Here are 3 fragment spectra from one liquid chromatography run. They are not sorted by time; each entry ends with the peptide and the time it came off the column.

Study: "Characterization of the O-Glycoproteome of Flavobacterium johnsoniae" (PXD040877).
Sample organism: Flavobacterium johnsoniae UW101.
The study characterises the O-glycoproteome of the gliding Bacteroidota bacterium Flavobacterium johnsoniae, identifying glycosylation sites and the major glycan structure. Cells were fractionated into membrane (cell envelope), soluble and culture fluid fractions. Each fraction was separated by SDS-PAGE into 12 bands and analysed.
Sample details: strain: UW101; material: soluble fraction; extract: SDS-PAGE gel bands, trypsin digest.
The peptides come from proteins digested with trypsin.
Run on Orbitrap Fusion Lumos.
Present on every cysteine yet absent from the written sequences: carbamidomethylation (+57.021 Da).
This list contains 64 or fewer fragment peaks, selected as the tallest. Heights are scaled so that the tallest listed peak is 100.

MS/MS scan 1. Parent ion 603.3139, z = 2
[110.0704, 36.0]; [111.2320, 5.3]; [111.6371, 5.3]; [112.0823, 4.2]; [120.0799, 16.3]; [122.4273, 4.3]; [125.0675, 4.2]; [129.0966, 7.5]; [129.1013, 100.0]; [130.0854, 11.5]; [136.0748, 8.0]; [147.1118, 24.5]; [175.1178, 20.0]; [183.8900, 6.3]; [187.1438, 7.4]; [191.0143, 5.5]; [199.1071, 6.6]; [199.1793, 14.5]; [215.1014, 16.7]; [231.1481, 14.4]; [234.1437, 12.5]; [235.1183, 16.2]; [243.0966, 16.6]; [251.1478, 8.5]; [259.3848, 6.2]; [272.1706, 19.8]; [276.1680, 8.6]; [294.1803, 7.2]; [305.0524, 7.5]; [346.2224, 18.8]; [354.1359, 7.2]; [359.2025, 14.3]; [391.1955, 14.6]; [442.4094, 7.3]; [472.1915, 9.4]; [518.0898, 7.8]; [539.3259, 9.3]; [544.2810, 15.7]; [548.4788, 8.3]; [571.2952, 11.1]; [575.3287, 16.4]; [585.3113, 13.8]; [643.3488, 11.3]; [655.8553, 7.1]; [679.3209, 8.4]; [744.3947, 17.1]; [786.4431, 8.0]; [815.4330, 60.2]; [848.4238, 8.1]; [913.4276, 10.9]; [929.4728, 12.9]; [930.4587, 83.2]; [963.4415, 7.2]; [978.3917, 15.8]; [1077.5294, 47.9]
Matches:
- KFN[+0.9840]ATVANSPR: firm
What each peak is: y9 (930.4587) | y8 (815.4330) | y10 (1077.5294) | y1 (175.1178) | y2 (272.1706) | y7 (744.3947) | F immonium (120.0799) | y5 (544.2810) | b3 (391.1955) | y3 (359.2025) | y6 (643.3488) | y9-NH3 (913.4276) | b2 (276.1680)
RT (min): 22.4

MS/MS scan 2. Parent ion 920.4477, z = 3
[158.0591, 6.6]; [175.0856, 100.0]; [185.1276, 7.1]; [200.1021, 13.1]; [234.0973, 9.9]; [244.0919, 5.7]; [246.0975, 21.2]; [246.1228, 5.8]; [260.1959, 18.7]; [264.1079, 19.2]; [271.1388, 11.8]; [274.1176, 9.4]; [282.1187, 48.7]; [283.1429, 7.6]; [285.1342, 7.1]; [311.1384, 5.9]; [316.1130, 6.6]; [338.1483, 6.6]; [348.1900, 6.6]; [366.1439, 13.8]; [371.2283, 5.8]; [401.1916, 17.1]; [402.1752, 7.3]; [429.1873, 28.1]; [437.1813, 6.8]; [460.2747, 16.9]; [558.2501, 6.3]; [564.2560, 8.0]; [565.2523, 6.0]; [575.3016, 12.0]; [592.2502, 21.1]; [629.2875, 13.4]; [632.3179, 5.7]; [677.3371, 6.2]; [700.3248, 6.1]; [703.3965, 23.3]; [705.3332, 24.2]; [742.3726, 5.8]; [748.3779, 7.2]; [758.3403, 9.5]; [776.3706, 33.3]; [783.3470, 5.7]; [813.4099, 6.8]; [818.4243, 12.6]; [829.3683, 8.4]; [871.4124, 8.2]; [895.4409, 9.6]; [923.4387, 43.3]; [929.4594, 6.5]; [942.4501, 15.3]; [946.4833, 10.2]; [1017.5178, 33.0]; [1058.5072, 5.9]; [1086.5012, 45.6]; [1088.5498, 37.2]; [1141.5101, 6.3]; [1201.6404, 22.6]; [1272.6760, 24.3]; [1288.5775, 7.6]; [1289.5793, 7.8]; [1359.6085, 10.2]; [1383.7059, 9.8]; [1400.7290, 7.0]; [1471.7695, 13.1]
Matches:
- GSHFYLAFYW[+15.9949]AQALAAQDKDAELK: good
What each peak is: b3 (282.1187) | b9 (1086.5012) | b8 (923.4387) | y10 (1088.5498) | b7 (776.3706) | y9 (1017.5178) | b4 (429.1873) | y12 (1272.6760) | b6 (705.3332) | y6 (703.3965) | y11 (1201.6404) | b5 (592.2502) | b3-H2O (264.1079) | y2 (260.1959) | a4 (401.1916) | y4 (460.2747) | internal YW[+15.9949] (366.1439) | y14 (1471.7695) | internal AQ (200.1021) | y7 (818.4243) | y5 (575.3016) | internal AQA (271.1388) | b11 (1359.6085) | y8 (946.4833) | y13-NH3 (1383.7059) | a8 (895.4409) | internal W[+15.9949]A (274.1176) | a5 (564.2560) | b10 M+1 (1289.5793) | b10 (1288.5775) | internal FY-CO (283.1429) | internal W[+15.9949]AQ (402.1752) | a7 (748.3779) | internal LA (185.1276) | internal HF (285.1342) | y13 (1400.7290) | internal YW[+15.9949]A (437.1813) | internal DAE (316.1130) | internal YW[+15.9949]-CO (338.1483) | internal YLA (348.1900) | y8-NH3 (929.4594) | a6 (677.3371) | internal FY (311.1384) | a9 (1058.5072) | internal W[+15.9949]A-CO (246.1228) | y3-H2O (371.2283) | internal QD (244.0919)
RT (min): 38.4

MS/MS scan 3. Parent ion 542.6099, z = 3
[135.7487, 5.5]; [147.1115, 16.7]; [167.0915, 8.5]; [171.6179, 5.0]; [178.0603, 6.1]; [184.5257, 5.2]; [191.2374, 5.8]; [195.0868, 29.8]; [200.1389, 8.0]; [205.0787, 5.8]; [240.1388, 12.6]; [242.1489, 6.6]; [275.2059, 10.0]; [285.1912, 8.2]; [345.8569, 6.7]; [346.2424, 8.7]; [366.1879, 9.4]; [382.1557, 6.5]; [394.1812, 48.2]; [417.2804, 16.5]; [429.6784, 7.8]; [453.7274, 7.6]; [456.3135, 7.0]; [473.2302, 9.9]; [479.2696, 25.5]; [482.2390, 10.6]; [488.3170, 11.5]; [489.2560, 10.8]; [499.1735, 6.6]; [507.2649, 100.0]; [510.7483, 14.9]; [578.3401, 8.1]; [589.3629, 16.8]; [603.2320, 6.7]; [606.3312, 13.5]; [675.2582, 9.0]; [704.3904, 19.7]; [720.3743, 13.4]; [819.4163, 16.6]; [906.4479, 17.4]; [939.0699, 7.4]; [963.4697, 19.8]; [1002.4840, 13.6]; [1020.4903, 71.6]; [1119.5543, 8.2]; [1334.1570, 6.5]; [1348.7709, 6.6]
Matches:
- GHAGAIVGGSDDTAAAKK: firm
What each peak is: b6 (507.2649) | y11 (1020.4903) | b5 (394.1812) | b2 (195.0868) | a6 (479.2696) | y10 (963.4697) | y7 (704.3904) | y9 (906.4479) | y6 (589.3629) | y1 (147.1115) | y8 (819.4163) | y4 (417.2804) | y11(2+) (510.7483) | y11-H2O (1002.4840) | b7 (606.3312) | b9 (720.3743) | y5 (488.3170) | b6-H2O (489.2560) | y10(2+) (482.2390) | y2 (275.2059) | y10-H2O(2+) (473.2302) | a5 (366.1879) | y3 (346.2424) | a2 (167.0915) | y12 (1119.5543) | a7 (578.3401) | internal AK (200.1389) | y9(2+) (453.7274) | internal GAI (242.1489)
RT (min): 19.0